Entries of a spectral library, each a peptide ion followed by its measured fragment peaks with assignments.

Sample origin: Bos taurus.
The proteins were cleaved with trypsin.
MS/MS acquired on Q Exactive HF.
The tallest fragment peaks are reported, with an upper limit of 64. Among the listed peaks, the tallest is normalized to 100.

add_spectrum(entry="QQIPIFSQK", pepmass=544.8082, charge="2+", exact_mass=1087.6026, masses=[79.931, 84.045, 84.081, 86.097, 86.103, 101.071, 120.080, 128.081, 129.066, 129.102, 130.086, 136.075, 146.092, 147.113, 183.149, 211.118, 211.144, 212.102, 212.956, 216.098, 223.070, 229.129, 235.108, 239.113, 240.097, 240.135, 257.125, 257.159, 258.147, 275.171, 303.575, 308.160, 309.156, 325.186, 327.164, 344.191, 352.197, 353.180, 358.211, 360.207, 362.203, 370.206, 408.218, 427.231, 445.242, 462.273, 491.259, 492.252, 509.271, 526.797, 527.290, 535.802, 555.290, 562.334, 573.304, 591.299, 622.352, 701.396, 702.383, 709.395, 719.406, 719.560, 778.419, 832.486], heights=[4, 8, 6, 72, 3, 16, 8, 3, 7, 12, 5, 2, 14, 14, 18, 7, 12, 6, 3, 5, 3, 2, 2, 37, 46, 3, 26, 4, 8, 6, 2, 3, 2, 11, 2, 2, 24, 9, 6, 35, 22, 7, 2, 2, 4, 3, 2, 2, 32, 2, 7, 45, 2, 8, 5, 2, 9, 4, 3, 5, 100, 2, 3, 17], assignment=["", "immonium Q-NH3", "immonium K-NH3", "immonium L/I", "", "a1", "immonium F", "", "", "y1-H2O", "y1-NH3", "", "", "y1", "int. IP-CO", "", "int. IP", "", "", "int. SQ", "", "a2", "int. FS", "b2-H2O", "b2-NH3", "", "b2", "y2-H2O", "y2-NH3", "y2", "", "", "", "", "", "y3-H2O", "b3-H2O", "b3-NH3", "int. PIF", "y6²⁺", "y3", "b3", "", "", "int. PIFS", "", "y4-H2O", "", "y4", "", "", "prec-H2O²⁺", "", "b5-H2O", "int. PIFSQ", "", "y5", "y6-H2O", "y6-NH3", "b6-H2O", "y6", "", "", "y7"])
Match probability: 0.99